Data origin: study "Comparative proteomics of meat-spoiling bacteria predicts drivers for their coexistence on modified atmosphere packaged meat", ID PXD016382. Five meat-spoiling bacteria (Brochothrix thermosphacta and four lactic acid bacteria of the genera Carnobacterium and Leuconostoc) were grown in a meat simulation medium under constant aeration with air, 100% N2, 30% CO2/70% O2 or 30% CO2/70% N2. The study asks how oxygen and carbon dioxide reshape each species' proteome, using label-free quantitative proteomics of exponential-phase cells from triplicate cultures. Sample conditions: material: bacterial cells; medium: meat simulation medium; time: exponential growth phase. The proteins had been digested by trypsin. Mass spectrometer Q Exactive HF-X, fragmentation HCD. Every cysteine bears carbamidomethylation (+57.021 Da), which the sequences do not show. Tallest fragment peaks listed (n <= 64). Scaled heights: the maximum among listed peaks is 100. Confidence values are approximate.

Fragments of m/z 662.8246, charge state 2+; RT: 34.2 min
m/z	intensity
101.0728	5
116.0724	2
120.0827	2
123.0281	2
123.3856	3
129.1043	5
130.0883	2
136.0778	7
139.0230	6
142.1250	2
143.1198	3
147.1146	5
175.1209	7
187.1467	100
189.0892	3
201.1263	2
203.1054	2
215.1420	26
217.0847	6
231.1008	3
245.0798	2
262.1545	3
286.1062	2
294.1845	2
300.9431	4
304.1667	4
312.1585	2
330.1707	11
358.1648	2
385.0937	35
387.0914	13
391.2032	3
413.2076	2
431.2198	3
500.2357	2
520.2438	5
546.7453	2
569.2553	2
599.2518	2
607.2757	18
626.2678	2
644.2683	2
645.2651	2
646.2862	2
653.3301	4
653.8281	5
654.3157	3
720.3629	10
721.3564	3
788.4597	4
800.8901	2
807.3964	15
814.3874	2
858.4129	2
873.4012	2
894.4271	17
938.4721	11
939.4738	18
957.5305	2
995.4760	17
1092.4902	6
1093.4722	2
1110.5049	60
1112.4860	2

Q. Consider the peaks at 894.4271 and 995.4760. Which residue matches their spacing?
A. gap=101.0489; residue=threonine (T); residue mass=101.0477

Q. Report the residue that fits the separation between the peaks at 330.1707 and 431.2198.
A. The gap amounts to 101.0491; the matching residue is threonine (T) at residue mass 101.0477.

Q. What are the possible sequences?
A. TIDTSSISSEER, probability 99%

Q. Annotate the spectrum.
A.
mz,ion
175.1209,y(1)
304.1667,y(2)
520.2438,y(4)
607.2757,y(5)
720.3629,y(6)
807.3964,y(7)
894.4271,y(8)
995.4760,y(9)
1110.5049,y(10)
215.1420,b(2)
330.1707,b(3)
431.2198,b(4)
1092.4902,y(10)-H2O
1093.4722,y(10)-NH3
312.1585,b(3)-H2O
413.2076,b(4)-H2O
187.1467,a(2)
654.3157,prec-NH3 2+
189.0892,int(TS)
201.1263,int(SI)
217.0847,int(DT)

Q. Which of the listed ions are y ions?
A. y1, y2, y4, y5, y6, y7, y8, y9 and y10.